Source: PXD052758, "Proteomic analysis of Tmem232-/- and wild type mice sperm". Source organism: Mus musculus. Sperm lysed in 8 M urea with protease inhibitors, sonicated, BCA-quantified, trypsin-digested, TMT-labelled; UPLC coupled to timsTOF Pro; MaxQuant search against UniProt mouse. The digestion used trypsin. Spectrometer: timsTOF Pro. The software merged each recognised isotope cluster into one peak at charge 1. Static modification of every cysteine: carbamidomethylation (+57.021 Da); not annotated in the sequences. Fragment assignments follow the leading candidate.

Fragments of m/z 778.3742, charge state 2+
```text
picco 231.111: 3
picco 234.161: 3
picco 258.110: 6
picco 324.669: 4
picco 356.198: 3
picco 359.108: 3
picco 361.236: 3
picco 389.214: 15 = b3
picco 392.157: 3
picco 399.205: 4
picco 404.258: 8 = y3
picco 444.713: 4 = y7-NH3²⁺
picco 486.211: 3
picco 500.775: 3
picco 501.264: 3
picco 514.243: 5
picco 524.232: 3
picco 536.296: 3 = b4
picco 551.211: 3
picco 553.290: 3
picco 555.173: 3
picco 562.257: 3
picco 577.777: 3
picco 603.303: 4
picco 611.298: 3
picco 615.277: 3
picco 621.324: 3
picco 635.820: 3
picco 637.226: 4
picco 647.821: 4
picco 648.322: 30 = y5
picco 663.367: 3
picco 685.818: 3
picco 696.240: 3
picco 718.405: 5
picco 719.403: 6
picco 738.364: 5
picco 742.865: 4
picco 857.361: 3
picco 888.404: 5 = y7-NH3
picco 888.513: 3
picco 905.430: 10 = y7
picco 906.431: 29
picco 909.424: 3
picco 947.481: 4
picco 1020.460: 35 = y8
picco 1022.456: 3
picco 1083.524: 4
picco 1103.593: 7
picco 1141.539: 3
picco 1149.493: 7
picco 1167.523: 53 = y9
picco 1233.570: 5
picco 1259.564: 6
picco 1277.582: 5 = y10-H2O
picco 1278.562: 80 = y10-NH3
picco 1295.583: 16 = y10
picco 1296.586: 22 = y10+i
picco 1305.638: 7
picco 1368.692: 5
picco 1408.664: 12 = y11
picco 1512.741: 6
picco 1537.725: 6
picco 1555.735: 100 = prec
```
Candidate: FIQFDQEEDTKR - 0.99
PTMs: none | Calculated mass: 1554.7314 Da | Cleavages seen: 7 of 11 | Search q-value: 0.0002 | From protein: Ufm1-specific protease 2 (Ufsp2, Q99K23) | Location: 79-90 | Order taken from the database: Q6-E7, E8-D9, T10-R12